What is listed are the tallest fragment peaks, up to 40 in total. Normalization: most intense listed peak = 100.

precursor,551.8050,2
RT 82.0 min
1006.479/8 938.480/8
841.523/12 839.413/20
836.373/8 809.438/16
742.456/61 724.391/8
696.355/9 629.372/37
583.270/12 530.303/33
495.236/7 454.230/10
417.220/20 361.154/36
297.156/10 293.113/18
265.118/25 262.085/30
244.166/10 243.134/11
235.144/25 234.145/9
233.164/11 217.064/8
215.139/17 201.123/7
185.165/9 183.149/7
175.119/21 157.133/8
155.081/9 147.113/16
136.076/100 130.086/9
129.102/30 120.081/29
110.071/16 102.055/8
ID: M[Oxidation]NVLVIGAGGR
Conf.: almost certain
Modifications: oxidation on M1
Chemical formula: C46H83N15O14S
Theoretical neutral mass: 1101.5965 Da
Precursor mass error: -0.9 ppm
Cleavages seen: 6 of 10
Measured neutral mass: 1101.595 Da
Identified fragments: y1 at 175.12, b2 at 262.09, b3-CH4SO at 297.16, b3 at 361.15, y5 at 417.22, y6 at 530.30, y7 at 629.37, y8 at 742.46, y9 at 841.52

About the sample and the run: The digesting enzyme was trypsin.